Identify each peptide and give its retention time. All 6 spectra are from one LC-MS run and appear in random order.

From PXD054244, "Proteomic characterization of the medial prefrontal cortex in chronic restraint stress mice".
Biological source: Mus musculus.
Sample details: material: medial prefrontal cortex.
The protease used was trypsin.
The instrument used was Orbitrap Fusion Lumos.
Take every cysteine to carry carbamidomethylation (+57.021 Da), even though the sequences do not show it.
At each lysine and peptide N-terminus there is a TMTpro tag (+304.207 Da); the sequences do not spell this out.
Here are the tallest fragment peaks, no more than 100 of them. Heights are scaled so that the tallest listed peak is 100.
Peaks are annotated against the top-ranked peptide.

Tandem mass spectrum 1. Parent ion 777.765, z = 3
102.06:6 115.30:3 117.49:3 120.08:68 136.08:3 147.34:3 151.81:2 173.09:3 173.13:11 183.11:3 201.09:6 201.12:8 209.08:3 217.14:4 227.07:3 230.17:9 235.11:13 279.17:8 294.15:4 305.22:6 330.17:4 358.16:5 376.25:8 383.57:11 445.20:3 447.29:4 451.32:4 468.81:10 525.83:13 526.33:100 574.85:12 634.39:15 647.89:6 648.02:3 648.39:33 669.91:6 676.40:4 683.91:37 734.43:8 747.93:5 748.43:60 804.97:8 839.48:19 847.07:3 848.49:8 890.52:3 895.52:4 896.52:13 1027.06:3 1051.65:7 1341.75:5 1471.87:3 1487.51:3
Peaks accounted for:
mz,ion
279.17,y2+
376.25,b1+
447.29,b2+
468.81,b4++
1051.65,b5+
526.33,b5++
574.85,b6++
648.39,b7++
683.91,b8++
748.43,b9++
804.97,b10++
848.49,b11++
1027.06,b14++
839.48,b11-H2O++
896.52,b12-NH3++
173.09,internal AE-CO
173.13,internal LS-CO
183.11,internal LS-H2O
201.09,internal AE
201.12,internal LS
330.17,internal ELS
358.16,internal LED
676.40,internal AGKD
102.06,immonium E
120.08,immonium F
305.22,cleaved tag
Top hit: AAGKDPFAELSLEDFL
Match confidence: very strong
Also possible: none
RT: 60.0 min

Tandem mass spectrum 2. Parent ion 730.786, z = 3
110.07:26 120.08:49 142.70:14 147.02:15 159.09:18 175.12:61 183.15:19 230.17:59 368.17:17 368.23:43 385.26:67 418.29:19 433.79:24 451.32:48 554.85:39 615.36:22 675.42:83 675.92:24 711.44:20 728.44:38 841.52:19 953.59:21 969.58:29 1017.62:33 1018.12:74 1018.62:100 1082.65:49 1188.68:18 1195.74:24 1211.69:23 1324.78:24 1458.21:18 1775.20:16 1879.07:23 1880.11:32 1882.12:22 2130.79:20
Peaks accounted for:
mz,ion
175.12,y1+
385.26,y3+
615.36,y5+
728.44,y6+
841.52,y7+
969.58,y8+
1082.65,y9+
1211.69,y10+
1324.78,y11+
433.79,b2++
554.85,b4++
675.42,b6++
368.23,y3-NH3+
Top hit: KELELQILTEPIR
Match confidence: very strong
Also possible: none
RT: 47.3 min

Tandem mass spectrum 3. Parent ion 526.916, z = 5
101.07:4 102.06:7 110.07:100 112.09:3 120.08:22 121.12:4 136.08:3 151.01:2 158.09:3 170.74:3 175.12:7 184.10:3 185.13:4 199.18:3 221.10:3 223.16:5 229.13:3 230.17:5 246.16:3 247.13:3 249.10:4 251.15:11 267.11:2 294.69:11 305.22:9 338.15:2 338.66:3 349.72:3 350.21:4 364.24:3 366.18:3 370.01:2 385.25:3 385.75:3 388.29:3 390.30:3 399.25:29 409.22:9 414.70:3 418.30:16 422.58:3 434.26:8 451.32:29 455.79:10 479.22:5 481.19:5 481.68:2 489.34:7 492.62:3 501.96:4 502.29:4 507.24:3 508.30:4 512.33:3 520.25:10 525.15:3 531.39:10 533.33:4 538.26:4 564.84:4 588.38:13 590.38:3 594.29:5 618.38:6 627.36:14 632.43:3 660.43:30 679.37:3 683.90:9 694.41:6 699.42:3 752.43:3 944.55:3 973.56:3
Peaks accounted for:
mz,ion
451.32,y1+
588.38,y2+
294.69,y2++
944.55,y5+
508.30,y6++
564.84,y7++
422.58,y8+++
418.30,b1+
531.39,b2+
660.43,b3+
399.25,b4++
455.79,b5++
512.33,b6++
699.42,y3-NH3+
350.21,y3-NH3++
390.30,a1+
632.43,a3+
185.13,internal LA
223.16,internal HL-CO
251.15,internal HL
364.24,internal HLL
366.18,internal DLH
101.07,immonium Q
102.06,immonium E
110.07,immonium H
305.22,cleaved tag
Top hit: ILEHLLNDLHLAEVQHK
Match confidence: very strong
Also possible: none
RT: 51.0 min

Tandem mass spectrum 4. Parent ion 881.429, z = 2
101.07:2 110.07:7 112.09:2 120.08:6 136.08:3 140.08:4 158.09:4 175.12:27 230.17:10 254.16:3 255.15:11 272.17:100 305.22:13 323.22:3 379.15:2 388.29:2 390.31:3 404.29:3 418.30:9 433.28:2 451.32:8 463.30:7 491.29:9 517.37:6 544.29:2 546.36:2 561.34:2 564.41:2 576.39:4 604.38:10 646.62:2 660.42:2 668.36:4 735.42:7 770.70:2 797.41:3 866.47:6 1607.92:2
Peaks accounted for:
mz,ion
175.12,y1+
272.17,y2+
491.29,b1+
604.38,b2+
735.42,b3+
866.47,b4+
158.09,y1-NH3+
254.16,y2-H2O+
255.15,y2-NH3+
463.30,a1+
576.39,a2+
101.07,immonium Q
112.09,immonium R-NH3
136.08,immonium Y
305.22,cleaved tag
Top hit: WLMMQSYMDPR
Match confidence: very strong
Also possible: none
RT: 54.6 min

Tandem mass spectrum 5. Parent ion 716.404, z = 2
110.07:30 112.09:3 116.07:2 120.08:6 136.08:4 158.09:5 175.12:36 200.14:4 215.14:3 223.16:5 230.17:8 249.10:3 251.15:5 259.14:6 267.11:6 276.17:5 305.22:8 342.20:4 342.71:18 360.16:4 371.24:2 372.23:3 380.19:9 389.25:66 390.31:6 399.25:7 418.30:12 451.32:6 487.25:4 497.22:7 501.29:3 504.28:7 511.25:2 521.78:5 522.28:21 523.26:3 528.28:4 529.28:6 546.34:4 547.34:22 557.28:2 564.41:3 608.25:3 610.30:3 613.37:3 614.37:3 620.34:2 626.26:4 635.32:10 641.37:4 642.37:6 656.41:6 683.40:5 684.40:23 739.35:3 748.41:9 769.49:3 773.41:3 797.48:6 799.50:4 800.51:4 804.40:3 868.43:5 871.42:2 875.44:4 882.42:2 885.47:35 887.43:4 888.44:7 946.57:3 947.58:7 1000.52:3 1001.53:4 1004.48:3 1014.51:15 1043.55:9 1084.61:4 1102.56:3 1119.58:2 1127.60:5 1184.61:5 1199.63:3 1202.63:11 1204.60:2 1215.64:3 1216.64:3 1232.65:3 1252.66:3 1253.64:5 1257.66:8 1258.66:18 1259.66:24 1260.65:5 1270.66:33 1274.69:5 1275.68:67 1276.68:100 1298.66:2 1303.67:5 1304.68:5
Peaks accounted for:
mz,ion
175.12,y1+
276.17,y2+
389.25,y3+
504.28,y4+
635.32,y5+
748.41,y6+
885.47,y7+
1014.51,y8+
418.30,b1+
547.34,b2+
684.40,b3+
797.48,b4+
399.25,b4++
1043.55,b6+
522.28,b6++
158.09,y1-NH3+
259.14,y2-NH3+
371.24,y3-H2O+
372.23,y3-NH3+
487.25,y4-NH3+
868.43,y7-NH3+
620.34,b8-H2O++
390.31,a1+
656.41,a3+
769.49,a4+
360.16,internal IMD
380.19,internal EHI
497.22,internal HIMD
110.07,immonium H
112.09,immonium R-NH3
305.22,cleaved tag
Top hit: LEHIMDLTR
Match confidence: very strong
Also possible: none
RT: 41.4 min

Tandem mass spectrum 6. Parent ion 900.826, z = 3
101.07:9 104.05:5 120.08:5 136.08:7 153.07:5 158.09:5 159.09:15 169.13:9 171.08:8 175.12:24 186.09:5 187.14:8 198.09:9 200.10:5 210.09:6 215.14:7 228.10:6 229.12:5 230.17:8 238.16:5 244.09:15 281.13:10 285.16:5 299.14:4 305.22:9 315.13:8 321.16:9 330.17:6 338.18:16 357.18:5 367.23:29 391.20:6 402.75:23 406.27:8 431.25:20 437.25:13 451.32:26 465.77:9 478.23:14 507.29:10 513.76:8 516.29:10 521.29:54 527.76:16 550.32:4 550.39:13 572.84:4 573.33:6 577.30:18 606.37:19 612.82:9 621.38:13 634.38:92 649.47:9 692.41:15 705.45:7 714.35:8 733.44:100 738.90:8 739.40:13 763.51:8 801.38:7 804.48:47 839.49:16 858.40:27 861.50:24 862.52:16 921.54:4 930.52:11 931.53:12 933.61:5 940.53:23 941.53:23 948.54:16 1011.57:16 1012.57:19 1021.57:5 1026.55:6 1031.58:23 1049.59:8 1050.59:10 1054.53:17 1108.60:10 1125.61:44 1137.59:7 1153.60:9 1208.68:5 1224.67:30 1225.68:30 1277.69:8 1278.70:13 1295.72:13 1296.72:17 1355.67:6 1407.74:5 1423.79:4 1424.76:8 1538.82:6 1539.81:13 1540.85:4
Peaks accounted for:
mz,ion
175.12,y1+
338.18,y2+
437.25,y3+
621.38,y5+
692.41,y6+
839.49,y7+
940.53,y8+
1011.57,y9+
1125.61,y10+
1224.67,y11+
1295.72,y12+
1423.79,y13+
1538.82,y14+
406.27,b1+
521.29,b2+
634.38,b3+
733.44,b4+
804.48,b5+
861.50,b6+
948.54,b7+
1049.59,b8+
1277.69,b10+
158.09,y1-NH3+
321.16,y2-NH3+
1108.60,y10-NH3+
1278.70,y12-NH3+
930.52,b7-H2O+
1031.58,b8-H2O+
705.45,a4+
186.09,internal NA
187.14,internal TI-CO
200.10,internal QA
215.14,internal TI
229.12,internal DI
244.09,internal DQ
315.13,internal DQA
330.17,internal TID
357.18,internal IDQ
391.20,internal ATFA
101.07,immonium Q
120.08,immonium F
136.08,immonium Y
305.22,cleaved tag
931.53,b7-H2O+ iso1
941.53,y8+ iso1
1012.57,y9+ iso1
1050.59,b8+ iso1
1225.68,y11+ iso1
1296.72,y12+ iso1
Top hit: TDIVAGSTIDQAVNATFAALVYR
Match confidence: very strong
Also possible: none
RT: 60.4 min